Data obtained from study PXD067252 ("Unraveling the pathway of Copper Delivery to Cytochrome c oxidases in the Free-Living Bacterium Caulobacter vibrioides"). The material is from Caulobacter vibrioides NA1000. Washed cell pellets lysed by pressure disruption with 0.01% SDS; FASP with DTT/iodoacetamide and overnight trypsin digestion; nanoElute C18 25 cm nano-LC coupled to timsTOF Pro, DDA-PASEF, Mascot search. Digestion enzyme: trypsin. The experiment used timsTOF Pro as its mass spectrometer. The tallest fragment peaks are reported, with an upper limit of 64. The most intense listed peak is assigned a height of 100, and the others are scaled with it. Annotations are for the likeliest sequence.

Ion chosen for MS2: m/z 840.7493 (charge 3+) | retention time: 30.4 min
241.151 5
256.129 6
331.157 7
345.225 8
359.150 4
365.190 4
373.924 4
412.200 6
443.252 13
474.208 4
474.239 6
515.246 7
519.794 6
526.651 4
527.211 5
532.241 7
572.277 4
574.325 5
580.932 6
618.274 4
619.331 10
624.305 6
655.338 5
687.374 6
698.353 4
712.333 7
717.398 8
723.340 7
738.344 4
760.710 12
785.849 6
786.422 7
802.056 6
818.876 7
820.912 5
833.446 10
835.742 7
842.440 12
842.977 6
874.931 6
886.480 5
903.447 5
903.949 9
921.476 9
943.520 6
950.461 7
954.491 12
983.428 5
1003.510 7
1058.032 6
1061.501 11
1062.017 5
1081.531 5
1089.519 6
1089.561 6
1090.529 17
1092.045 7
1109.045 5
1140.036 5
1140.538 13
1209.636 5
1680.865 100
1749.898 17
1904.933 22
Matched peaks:
  717.398 y6
  443.252 y8++ +PA
  874.931 y16++
  903.447 y17++ +G
  1904.933 y18 +V
  1003.510 y19++ +T
  1089.519 y21++ +GD
  1140.036 y22++ +T
  515.246 b6
  903.949 y17++ M+1
Proposed peptide: AAVTGDTVGDPYKDTSGPAVNPM[+15.9949]IK (highly likely)
Modifications: oxidation on M23
Chemical formula: C108H174N28O39S
Theoretical neutral mass: 2519.2214 Da
Mass error: +1.9 ppm
Matched intensity: 16%
Bonds covered: 8 of 24
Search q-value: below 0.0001
Protein match: K(+)-insensitive pyrophosphate-energized proton pump (hppA, Q9A8J0)
Species: Caulobacter vibrioides
Observed mass: 2519.226 Da